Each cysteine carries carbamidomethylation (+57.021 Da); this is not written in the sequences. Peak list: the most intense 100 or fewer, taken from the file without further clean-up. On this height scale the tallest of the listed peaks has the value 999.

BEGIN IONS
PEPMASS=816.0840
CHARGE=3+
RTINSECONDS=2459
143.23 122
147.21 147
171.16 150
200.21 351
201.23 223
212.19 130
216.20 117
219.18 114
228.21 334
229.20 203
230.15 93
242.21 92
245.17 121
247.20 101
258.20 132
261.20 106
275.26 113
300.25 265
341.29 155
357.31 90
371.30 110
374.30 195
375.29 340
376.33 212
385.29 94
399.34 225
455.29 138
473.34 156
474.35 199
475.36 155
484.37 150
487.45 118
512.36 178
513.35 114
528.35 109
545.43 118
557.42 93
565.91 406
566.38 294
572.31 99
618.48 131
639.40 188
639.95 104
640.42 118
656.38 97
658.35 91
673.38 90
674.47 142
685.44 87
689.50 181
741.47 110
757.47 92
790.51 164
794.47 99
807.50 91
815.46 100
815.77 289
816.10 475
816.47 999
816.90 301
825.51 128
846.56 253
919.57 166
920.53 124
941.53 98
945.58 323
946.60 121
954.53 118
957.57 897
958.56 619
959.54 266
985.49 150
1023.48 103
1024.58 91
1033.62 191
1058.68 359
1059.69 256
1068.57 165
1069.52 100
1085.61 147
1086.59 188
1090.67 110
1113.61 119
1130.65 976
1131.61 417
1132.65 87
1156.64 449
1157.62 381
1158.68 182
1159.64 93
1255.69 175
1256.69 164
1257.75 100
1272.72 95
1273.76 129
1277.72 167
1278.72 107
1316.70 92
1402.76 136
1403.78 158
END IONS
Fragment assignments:
y1 147.21
y2 275.26
y3 374.30
y4 487.45
y5 618.48
y6 689.50
y7 790.51
y8 919.57
y9 1033.62
y10 1130.65
y10(2+) 565.91
y11 1277.72
y11(2+) 639.40
b2 171.16
b3 300.25
b4 399.34
b4(2+) 200.21
b5 512.36
b8 825.51
b9 954.53
b12 1316.70
b20(2+) 1086.59
y2-NH3 258.20
y3-NH3 357.31
y10-NH3 1113.61
b8-H2O 807.50
b10-H2O 1023.48
a2 143.23
y8 isotope 920.53
y10 isotope 1131.61
y11 isotope 1278.72
Assignment: GLEVLQNAESQFPNETAMIVQK
Estimated confidence: firm
Theoretical neutral mass: 2445.2210 Da
Explained intensity: 31%
Cleavages seen: 17 of 21
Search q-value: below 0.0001
Taxon: Nitrosopumilus maritimus
Neutral mass: 2445.230 Da
Order taken from the database: G1-L2, Q6-A8, S10-Q11

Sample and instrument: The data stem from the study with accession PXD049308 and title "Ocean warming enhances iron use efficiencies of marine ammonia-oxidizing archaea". organism=Nitrosopumilus maritimus SCM1. The peptides come from proteins digested with trypsin. Mass spectrometer: Orbitrap Fusion. Fragment masses are of low resolution, good to about 0.5 m/z.